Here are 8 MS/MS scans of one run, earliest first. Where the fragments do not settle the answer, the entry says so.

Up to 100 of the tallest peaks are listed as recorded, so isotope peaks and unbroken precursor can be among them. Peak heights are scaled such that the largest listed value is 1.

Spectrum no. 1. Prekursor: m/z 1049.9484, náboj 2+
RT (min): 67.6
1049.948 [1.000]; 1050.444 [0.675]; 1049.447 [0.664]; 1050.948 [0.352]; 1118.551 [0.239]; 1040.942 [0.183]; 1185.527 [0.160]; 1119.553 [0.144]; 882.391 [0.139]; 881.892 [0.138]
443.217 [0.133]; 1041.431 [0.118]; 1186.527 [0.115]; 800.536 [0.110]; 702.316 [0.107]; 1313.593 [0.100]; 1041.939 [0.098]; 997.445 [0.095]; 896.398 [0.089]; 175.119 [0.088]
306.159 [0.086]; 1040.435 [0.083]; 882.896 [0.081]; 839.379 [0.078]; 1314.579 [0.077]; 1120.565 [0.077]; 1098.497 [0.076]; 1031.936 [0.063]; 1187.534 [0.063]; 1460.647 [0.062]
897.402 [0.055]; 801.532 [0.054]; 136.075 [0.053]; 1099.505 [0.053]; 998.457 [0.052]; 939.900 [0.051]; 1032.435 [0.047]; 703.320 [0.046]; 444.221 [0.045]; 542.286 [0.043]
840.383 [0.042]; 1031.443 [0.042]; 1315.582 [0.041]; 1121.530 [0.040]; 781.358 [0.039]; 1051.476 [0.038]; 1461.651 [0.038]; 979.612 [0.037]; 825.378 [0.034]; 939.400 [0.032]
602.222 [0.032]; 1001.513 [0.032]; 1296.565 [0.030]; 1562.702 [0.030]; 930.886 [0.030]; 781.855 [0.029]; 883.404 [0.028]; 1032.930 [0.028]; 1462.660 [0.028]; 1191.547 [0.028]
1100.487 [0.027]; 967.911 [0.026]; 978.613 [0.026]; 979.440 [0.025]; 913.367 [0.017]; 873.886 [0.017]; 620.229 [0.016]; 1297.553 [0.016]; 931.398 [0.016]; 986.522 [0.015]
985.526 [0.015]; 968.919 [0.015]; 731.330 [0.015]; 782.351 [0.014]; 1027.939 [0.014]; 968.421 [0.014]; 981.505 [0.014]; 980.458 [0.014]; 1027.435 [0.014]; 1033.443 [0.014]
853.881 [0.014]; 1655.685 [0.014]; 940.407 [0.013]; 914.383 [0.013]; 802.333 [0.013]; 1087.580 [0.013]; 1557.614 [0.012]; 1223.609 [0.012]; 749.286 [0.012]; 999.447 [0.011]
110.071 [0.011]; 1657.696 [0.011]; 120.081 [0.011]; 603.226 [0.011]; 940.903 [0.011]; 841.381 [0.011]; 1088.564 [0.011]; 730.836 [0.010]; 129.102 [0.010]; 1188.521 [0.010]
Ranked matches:
- YGDGGSTFQSTTGHC[Carbamidomethyl]VHMR as its M+1 isotope (90%)
Cleavages seen: 16 of 18
Neutral mass: 2097.882 Da (M+1 peak)
Peaks accounted for:
parent++ isotope: 1049.948
parent++ 2nd isotope: 1050.444
parent++: 1049.447
parent++ 3rd isotope: 1050.948
parent-NH3++: 1040.942
y10+: 1185.527
y16++ isotope: 882.391
y16++: 881.892
y3+: 443.217
y10+ isotope: 1186.527
y5+: 702.316
y11+: 1313.593
y8+: 997.445
y7+: 896.398
y1+: 175.119
y2+: 306.159
parent-H2O++: 1040.435
y16++ 2nd isotope: 882.896
y6+: 839.379
y9+: 1098.497
y10+ 2nd isotope: 1187.534
y12+: 1460.647
y7+ isotope: 897.402
immonium Y: 136.075
y9+ isotope: 1099.505
y8+ isotope: 998.457
y17++ isotope: 939.900
y5+ isotope: 703.320
y3+ isotope: 444.221
y4+: 542.286
y6+ isotope: 840.383
y13++: 781.358
y12+ isotope: 1461.651
y17++: 939.400
y11-NH3+: 1296.565
y17-NH3++: 930.886
y13++ isotope: 781.855
y16++ 3rd isotope: 883.404
y12+ 2nd isotope: 1462.660
y18++: 967.911
y8-H2O+: 979.440
b9+: 913.367
b7-H2O+: 620.229
y18++ 2nd isotope: 968.919
y13++ 2nd isotope: 782.351
y18++ isotope: 968.421
b16+: 1655.685
y17++ 2nd isotope: 940.407
immonium H: 110.071
immonium F: 120.081
y17++ 3rd isotope: 940.903
y6+ 2nd isotope: 841.381
y12++: 730.836

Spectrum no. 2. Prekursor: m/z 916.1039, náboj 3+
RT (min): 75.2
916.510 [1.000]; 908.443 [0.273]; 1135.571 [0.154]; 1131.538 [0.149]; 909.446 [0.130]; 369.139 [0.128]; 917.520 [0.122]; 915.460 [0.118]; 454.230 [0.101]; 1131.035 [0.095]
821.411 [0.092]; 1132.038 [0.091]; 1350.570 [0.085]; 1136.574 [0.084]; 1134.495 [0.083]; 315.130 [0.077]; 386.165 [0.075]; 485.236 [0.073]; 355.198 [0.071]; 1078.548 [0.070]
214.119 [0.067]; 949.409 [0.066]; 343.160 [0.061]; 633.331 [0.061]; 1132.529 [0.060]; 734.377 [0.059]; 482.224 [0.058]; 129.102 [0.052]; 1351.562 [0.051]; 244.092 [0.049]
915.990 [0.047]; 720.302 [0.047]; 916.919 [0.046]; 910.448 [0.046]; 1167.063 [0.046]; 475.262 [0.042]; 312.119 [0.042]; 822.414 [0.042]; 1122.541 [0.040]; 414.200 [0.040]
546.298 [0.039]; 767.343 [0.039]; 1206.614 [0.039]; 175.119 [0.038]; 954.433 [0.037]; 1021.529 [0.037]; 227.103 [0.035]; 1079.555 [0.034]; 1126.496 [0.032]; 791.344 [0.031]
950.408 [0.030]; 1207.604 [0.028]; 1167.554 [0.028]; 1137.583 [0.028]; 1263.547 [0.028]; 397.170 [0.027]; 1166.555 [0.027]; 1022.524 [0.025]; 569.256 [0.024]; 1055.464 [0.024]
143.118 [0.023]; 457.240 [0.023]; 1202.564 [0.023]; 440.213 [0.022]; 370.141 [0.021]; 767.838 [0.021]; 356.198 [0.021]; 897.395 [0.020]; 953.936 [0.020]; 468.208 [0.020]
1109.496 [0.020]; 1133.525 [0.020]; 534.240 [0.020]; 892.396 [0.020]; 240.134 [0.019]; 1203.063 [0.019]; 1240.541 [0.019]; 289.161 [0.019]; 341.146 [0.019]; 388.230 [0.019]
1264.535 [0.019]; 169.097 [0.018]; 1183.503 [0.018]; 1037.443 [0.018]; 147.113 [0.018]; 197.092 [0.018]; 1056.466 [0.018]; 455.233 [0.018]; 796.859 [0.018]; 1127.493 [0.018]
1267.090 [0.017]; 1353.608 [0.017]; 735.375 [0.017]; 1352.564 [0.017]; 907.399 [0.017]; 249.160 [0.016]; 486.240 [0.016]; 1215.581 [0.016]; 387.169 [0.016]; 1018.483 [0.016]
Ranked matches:
- VNEAAPEKPQ[Deamidated]DDSGTAGGISSTSASVNR (55%)
- VNEAAPEKPQDDSGTAGGISSTSASVNR as its M+1 isotope (35%)
Either deamidation, or the instrument picked a heavier isotope.
Neutral mass: 2745.290 Da
Peaks accounted for under the best match:
y9+: 908.443
y12+: 1135.571
y23++: 1131.538
y9+ isotope: 909.446
y8+: 821.411
y23++ isotope: 1132.038
y12+ isotope: 1136.574
int(NEA): 315.130
int(NEAA): 386.165
b5+: 485.236
int(PEK): 355.198
y11+: 1078.548
b2+: 214.119
b3+: 343.160
y6+: 633.331
y7+: 734.377
int(NE): 244.092
y9+ 2nd isotope: 910.448
y4+: 475.262
y8+ isotope: 822.414
b4+: 414.200
y5+: 546.298
y13+: 1206.614
y1+: 175.119
y20++: 954.433
y10+: 1021.529
int(PE): 227.103
y11+ isotope: 1079.555
y12+ 2nd isotope: 1137.583
b4-NH3+: 397.170
y10+ isotope: 1022.524
a5+: 457.240
y25++: 1202.564
int(PEK) isotope: 356.198
y19-NH3++: 897.395
b5-NH3+: 468.208
int(AAP): 240.134
y25++ isotope: 1203.063
y2+: 289.161
y3+: 388.230
int(AP): 169.097
b2-NH3+: 197.092
y26++: 1267.090
y7+ isotope: 735.375
b5+ isotope: 486.240
int(NEAA) isotope: 387.169
y21++: 1018.483

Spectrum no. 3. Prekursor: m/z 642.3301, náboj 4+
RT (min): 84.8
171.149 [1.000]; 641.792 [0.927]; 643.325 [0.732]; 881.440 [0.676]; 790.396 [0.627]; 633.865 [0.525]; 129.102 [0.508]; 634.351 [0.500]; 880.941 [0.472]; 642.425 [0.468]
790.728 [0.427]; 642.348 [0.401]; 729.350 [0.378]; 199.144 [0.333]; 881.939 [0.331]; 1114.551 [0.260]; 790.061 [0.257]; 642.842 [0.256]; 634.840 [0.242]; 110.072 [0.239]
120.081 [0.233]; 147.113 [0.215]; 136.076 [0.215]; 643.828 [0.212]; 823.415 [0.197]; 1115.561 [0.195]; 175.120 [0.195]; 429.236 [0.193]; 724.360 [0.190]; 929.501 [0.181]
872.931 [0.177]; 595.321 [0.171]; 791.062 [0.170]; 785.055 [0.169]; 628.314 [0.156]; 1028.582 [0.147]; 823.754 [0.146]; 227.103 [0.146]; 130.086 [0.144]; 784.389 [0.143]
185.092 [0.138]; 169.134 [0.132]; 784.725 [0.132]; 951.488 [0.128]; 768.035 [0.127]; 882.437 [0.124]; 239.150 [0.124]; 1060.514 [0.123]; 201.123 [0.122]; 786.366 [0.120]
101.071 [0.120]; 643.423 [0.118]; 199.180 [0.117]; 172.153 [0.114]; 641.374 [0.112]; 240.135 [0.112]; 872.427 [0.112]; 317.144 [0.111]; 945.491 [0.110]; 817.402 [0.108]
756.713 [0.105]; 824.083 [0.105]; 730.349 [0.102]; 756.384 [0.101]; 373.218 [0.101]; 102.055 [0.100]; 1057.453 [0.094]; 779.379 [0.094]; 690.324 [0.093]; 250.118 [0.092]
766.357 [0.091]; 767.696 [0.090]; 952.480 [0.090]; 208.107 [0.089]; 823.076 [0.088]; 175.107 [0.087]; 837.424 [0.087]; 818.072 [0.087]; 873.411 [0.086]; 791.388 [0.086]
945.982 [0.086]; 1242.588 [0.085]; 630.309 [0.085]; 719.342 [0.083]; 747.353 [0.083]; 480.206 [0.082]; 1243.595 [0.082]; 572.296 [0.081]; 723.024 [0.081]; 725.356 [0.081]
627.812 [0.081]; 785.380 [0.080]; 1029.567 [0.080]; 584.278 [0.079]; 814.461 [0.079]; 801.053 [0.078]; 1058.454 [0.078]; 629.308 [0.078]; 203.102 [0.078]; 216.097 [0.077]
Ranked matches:
- VVTTNYKPVANHQYNIEYERK (99%)
Error: -2.4 ppm
Cleavages seen: 12 of 20
Neutral mass: 2565.291 Da
Peaks accounted for:
a2+: 171.149
y14++ isotope: 881.440
y19+++ isotope: 790.396
y1-H2O+: 129.102
y14++: 880.941
y19+++ 2nd isotope: 790.728
b2+: 199.144
y14++ 2nd isotope: 881.939
y8+: 1114.551
y19+++: 790.061
immonium H: 110.072
y1+: 147.113
immonium Y: 136.076
y13-H2O++: 823.415
y8+ isotope: 1115.561
y5+: 724.360
y14-NH3++ isotope: 872.931
y4+: 595.321
y19+++ 3rd isotope: 791.062
y1-NH3+: 130.086
y7+: 951.488
y14++ 3rd isotope: 882.437
immonium Q: 101.071
a2+ isotope: 172.153
y14-NH3++: 872.427
int(TTN): 317.144
y18+++ isotope: 756.713
y18+++: 756.384
immonium E: 102.055
y10++: 690.324
y20+++: 823.076
y9+: 1242.588
y11++: 747.353
int(TTNY): 480.206
y9+ isotope: 1243.595

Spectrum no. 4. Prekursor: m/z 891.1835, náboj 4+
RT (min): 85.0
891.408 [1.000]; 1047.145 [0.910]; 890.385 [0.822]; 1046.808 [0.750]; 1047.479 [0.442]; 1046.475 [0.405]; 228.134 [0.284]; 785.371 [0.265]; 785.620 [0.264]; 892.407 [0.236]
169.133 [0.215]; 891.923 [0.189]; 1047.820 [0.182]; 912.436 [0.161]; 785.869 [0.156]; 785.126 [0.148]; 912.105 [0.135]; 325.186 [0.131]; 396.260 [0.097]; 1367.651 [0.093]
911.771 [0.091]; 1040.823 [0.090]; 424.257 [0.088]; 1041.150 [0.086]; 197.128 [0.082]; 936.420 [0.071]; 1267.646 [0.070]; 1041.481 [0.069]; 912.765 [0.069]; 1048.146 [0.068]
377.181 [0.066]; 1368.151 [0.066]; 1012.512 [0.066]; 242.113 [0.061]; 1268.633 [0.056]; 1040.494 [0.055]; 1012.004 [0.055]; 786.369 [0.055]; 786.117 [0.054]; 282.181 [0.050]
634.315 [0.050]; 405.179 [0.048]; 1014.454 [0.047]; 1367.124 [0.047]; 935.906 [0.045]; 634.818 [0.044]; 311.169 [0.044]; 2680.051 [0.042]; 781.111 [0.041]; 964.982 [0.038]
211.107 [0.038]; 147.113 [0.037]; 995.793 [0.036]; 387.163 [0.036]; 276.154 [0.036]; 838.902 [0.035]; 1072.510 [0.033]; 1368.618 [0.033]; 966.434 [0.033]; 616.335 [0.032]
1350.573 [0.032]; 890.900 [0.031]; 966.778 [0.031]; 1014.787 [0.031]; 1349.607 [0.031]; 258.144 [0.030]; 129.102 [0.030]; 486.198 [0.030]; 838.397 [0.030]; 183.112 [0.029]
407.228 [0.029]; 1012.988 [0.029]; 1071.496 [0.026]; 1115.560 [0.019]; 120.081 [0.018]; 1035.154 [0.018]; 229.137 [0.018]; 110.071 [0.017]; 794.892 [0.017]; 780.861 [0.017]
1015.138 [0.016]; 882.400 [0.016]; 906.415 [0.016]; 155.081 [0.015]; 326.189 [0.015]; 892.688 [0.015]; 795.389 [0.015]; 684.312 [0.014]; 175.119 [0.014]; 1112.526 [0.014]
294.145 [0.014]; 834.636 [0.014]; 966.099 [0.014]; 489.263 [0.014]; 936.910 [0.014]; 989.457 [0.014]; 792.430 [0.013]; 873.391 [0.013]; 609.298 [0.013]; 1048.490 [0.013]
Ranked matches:
- LNPVPGSYPTQSC[Carbamidomethyl]HPHLSPSHPVSQTQHASGQK as its M+1 isotope (90%)
Cleavages seen: 10 of 32
Neutral mass: 3560.705 Da (M+1 peak)
Peaks accounted for:
y29+++ 2nd isotope: 1047.145
y29+++ isotope: 1046.808
y29+++ 3rd isotope: 1047.479
y29+++: 1046.475
b2+: 228.134
y25+++ 2nd isotope: 912.436
y25+++ isotope: 912.105
b3+: 325.186
a4+: 396.260
y25+++: 911.771
b4+: 424.257
y12+: 1267.646
y25+++ 3rd isotope: 912.765
y19++ isotope: 1012.512
int(PGS): 242.113
y19++: 1012.004
y12++: 634.315
int(PGSY): 405.179
y25++: 1367.124
y12++ isotope: 634.818
int(NPV): 311.169
b2-NH3+: 211.107
y1+: 147.113
y16++ isotope: 838.902
y2-NH3+: 258.144
y1-H2O+: 129.102
y16++: 838.397
b4-NH3+: 407.228
y10+: 1071.496
b2+ isotope: 229.137
immonium H: 110.071
y15++: 794.892
b3+ isotope: 326.189
y15++ isotope: 795.389
y6-H2O+: 609.298

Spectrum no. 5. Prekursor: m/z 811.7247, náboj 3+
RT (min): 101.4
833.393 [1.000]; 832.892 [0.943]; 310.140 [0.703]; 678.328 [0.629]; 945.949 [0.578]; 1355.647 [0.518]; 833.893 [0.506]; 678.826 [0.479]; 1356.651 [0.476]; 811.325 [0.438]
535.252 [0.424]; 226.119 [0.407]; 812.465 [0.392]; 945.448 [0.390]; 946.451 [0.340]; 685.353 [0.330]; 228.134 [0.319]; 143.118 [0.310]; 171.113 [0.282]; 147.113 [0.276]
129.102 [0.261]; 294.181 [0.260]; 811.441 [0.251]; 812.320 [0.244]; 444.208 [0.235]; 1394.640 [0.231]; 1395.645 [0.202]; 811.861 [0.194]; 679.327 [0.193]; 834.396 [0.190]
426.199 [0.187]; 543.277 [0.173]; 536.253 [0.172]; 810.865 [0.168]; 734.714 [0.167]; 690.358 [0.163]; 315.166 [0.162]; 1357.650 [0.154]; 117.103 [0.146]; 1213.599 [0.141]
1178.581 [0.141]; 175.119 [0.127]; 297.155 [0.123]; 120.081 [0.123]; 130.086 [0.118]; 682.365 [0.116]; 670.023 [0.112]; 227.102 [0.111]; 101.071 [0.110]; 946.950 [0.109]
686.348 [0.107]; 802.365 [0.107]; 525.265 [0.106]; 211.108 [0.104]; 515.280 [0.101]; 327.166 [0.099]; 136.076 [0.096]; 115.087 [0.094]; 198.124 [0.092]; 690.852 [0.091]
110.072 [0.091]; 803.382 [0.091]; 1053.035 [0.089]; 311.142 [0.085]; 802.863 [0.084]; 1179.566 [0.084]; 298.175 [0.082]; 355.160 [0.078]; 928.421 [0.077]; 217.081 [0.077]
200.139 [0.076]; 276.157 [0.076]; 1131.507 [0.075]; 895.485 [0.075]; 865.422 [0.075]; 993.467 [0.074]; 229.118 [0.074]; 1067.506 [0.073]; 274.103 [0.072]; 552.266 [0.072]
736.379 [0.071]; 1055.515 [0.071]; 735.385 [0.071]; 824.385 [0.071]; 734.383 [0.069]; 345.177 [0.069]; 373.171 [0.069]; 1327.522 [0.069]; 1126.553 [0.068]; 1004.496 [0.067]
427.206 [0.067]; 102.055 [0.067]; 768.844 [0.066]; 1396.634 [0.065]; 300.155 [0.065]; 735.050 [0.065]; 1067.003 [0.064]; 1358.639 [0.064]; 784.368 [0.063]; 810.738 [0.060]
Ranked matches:
- AVESGVPQPPDPPVQRDEEEEK as its M+1 isotope (90%)
Cleavages seen: 9 of 21
Neutral mass: 2432.152 Da (M+1 peak)
Peaks accounted for:
y14++ isotope: 833.393
y14++: 832.892
int(PPD): 310.140
y11++: 678.328
y16++ isotope: 945.949
y11+: 1355.647
y14++ 2nd isotope: 833.893
y11++ isotope: 678.826
y11+ isotope: 1356.651
int(PQPPD): 535.252
y16++: 945.448
y16++ 2nd isotope: 946.451
a2+: 143.118
b2+: 171.113
y1+: 147.113
y1-H2O+: 129.102
int(PPV): 294.181
b5+: 444.208
y11++ 2nd isotope: 679.327
y14++ 3rd isotope: 834.396
b5-H2O+: 426.199
b6+: 543.277
int(PQPPD) isotope: 536.253
y11+ 2nd isotope: 1357.650
y1-NH3+: 130.086
immonium Q: 101.071
y16++ 3rd isotope: 946.950
b6-H2O+: 525.265
a6+: 515.280
int(PPD) isotope: 311.142
y2+: 276.157
y19++ isotope: 1067.506
int(ESG): 274.103
y14-NH3++: 824.385
int(VESG): 373.171
b5-H2O+ isotope: 427.206
immonium E: 102.055
b3+: 300.155
y19++: 1067.003
y13++: 784.368

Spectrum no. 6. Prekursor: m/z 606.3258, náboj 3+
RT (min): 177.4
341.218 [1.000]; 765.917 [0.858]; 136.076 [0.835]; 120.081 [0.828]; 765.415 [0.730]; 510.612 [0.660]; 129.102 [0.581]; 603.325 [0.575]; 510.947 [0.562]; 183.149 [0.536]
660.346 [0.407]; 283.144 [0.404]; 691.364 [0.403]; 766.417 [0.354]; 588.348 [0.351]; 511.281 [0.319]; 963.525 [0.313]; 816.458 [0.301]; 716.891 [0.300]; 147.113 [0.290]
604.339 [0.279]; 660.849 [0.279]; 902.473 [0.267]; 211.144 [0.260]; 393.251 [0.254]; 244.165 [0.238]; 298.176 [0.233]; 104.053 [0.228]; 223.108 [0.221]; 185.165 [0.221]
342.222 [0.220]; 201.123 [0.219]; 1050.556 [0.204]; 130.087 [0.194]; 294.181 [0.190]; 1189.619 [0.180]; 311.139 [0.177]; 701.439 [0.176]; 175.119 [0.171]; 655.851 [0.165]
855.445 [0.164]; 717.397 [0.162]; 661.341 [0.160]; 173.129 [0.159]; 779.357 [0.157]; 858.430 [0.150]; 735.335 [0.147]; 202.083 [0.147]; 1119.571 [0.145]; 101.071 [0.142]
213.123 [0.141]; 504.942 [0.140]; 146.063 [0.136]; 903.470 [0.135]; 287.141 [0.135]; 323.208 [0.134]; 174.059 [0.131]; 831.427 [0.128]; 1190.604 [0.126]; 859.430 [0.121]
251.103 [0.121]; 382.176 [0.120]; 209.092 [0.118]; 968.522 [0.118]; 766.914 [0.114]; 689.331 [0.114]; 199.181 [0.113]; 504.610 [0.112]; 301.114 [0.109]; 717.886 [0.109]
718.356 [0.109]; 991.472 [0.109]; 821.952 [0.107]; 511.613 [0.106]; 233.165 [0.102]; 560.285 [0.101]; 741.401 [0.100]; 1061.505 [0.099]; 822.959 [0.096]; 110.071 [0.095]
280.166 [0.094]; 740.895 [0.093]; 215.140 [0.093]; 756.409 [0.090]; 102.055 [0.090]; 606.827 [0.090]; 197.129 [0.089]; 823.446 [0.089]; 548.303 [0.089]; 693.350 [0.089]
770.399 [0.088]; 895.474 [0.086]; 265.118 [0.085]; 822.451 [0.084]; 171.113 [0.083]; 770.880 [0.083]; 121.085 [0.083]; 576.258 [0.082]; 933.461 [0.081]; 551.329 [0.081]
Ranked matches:
- [Carbamyl]-MLPLSIKDDEYKPPK (90%)
Error: +6.3 ppm
Cleavages seen: 9 of 14
Neutral mass: 1815.956 Da
Peaks accounted for:
y3+: 341.218
y13++ isotope: 765.917
immonium Y: 136.076
y13++: 765.415
y13+++: 510.612
y1-H2O+: 129.102
y13+++ isotope: 510.947
y11++: 660.346
y13++ 2nd isotope: 766.417
y13+++ 2nd isotope: 511.281
y12++: 716.891
y1+: 147.113
y11++ isotope: 660.849
y2+: 244.165
int(PLS): 298.176
immonium M: 104.053
y3+ isotope: 342.222
y1-NH3+: 130.087
y12++ isotope: 717.397
y7-H2O+: 858.430
y9+: 1119.571
y3-H2O+: 323.208
y7-H2O+ isotope: 859.430
y13++ 3rd isotope: 766.914
y8+: 991.472
y14++: 821.952
y13+++ 3rd isotope: 511.613
y9++: 560.285
y14++ 2nd isotope: 822.959
int(PLS-H2O): 280.166
y13-H2O++: 756.409
immonium E: 102.055
y14+++: 548.303
y14++ isotope: 822.451
y3++: 171.113

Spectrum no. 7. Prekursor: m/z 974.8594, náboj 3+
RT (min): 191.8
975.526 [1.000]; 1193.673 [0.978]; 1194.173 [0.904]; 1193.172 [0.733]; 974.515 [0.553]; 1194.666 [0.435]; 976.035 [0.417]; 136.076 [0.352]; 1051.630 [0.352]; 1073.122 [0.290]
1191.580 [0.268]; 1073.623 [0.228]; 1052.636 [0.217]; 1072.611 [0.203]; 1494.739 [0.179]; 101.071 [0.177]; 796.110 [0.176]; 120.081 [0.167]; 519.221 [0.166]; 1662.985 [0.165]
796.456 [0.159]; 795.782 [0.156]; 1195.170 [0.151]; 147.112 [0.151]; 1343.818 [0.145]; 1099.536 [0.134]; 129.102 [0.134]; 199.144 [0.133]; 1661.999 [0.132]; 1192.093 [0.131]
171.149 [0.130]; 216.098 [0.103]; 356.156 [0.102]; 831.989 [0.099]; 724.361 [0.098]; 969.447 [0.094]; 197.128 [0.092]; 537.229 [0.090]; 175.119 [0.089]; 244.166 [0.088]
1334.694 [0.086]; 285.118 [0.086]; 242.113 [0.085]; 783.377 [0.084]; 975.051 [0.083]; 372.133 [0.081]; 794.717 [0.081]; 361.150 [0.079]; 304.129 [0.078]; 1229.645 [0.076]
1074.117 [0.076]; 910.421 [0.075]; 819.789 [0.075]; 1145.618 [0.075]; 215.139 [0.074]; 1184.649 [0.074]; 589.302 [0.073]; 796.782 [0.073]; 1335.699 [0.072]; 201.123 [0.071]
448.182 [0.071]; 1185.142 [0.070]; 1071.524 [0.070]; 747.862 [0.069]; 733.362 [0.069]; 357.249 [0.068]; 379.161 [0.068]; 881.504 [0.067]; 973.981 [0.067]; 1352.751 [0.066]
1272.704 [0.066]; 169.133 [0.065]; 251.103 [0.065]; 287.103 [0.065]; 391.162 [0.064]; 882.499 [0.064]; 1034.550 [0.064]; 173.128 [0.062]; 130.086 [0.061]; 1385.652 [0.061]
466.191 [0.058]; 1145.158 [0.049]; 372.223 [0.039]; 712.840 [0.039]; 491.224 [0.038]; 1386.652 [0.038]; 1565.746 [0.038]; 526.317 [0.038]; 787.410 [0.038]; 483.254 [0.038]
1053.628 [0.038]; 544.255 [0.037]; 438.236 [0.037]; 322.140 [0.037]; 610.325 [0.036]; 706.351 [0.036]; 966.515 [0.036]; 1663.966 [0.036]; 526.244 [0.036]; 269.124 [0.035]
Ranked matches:
- YSQSAPGSPVSAQPVIMAVPPRPSSLVAK as its M+1 isotope (90%)
Cleavages seen: 9 of 28
Neutral mass: 2921.556 Da (M+1 peak)
Peaks accounted for:
y24++ isotope: 1193.673
y24++ 2nd isotope: 1194.173
y24++: 1193.172
parent+++: 974.515
y24++ 3rd isotope: 1194.666
immonium Y: 136.076
y10+: 1051.630
y21++ isotope: 1073.122
y21++ 2nd isotope: 1073.623
y10+ isotope: 1052.636
y21++: 1072.611
immonium Q: 101.071
b5-H2O+: 519.221
y1+: 147.112
y1-H2O+: 129.102
y16+: 1661.999
b5+: 537.229
int(PGS): 242.113
b3-H2O+: 361.150
y21++ 3rd isotope: 1074.117
y24-NH3++: 1184.649
y2-NH3+: 201.123
b4-H2O+: 448.182
y24-NH3++ isotope: 1185.142
b3+: 379.161
y13+: 1352.751
b2+: 251.103
y1-NH3+: 130.086
b4+: 466.191
y10++: 526.317
int(PVSAQ): 483.254
int(PGSPV): 438.236

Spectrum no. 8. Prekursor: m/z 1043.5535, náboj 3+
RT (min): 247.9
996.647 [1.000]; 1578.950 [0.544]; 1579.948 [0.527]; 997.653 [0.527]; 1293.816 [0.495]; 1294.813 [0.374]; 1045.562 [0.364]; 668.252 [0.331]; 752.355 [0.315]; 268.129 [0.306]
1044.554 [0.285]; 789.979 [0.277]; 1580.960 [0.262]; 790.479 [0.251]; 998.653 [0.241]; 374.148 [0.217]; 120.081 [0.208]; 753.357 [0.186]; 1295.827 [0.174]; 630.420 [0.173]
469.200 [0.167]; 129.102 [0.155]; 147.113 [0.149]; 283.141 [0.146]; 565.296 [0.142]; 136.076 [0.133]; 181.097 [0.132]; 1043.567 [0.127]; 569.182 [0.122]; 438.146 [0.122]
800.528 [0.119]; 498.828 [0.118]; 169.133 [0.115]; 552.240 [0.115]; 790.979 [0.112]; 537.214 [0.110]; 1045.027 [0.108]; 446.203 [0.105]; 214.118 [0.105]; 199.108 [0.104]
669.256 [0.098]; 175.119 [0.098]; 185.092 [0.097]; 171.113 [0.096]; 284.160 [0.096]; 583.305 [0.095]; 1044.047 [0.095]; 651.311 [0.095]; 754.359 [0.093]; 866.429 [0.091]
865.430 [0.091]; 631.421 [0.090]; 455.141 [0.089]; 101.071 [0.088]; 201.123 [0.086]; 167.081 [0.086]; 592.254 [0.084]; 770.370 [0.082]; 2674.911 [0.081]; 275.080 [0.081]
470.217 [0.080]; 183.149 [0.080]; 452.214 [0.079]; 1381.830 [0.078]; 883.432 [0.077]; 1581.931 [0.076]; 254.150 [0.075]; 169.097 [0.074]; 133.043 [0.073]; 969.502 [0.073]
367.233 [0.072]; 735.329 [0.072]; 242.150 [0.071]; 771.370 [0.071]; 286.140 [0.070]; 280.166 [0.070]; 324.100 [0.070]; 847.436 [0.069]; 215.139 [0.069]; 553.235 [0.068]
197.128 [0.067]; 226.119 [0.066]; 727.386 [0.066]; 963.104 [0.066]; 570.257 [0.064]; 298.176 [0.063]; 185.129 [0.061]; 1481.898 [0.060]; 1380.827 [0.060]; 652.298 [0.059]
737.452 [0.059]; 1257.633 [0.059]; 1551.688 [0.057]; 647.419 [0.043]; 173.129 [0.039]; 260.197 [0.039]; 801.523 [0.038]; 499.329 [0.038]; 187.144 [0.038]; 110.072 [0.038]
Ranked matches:
- VNC[Carbamidomethyl]YMPANGETVTLPTSPSIPVGISLGLLK (99%)
Error: +2.9 ppm
Cleavages seen: 13 of 29
Neutral mass: 3127.639 Da
Peaks accounted for:
y10+: 996.647
y16+: 1578.950
y16+ isotope: 1579.948
y10+ isotope: 997.653
y13+: 1293.816
y13+ isotope: 1294.813
b5+: 668.252
int(PTS-H2O): 268.129
y16++: 789.979
y16+ 2nd isotope: 1580.960
y16++ isotope: 790.479
y10+ 2nd isotope: 998.653
b3+: 374.148
y13+ 2nd isotope: 1295.827
y6+: 630.420
y1-H2O+: 129.102
y1+: 147.113
int(PAN): 283.141
immonium Y: 136.076
int(NC[Carbamidomethyl]YM): 569.182
int(NC[Carbamidomethyl]Y): 438.146
y8+: 800.528
y10++: 498.828
y16++ 2nd isotope: 790.979
b4+: 537.214
b2+: 214.118
b5+ isotope: 669.256
int(PTSPSI): 583.305
y6+ isotope: 631.421
int(C[Carbamidomethyl]YM): 455.141
int(PVG): 254.150
immonium C(cam): 133.043
int(IPVG): 367.233
int(PTS): 286.140
int(PSI-H2O): 280.166
int(PSI): 298.176
y15+: 1481.898
y13++: 647.419
y2+: 260.197
y10++ isotope: 499.329
y3++: 187.144

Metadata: The analysed material came from Homo sapiens. Protease for the digest: trypsin. The spectra were recorded with HCD fragmentation.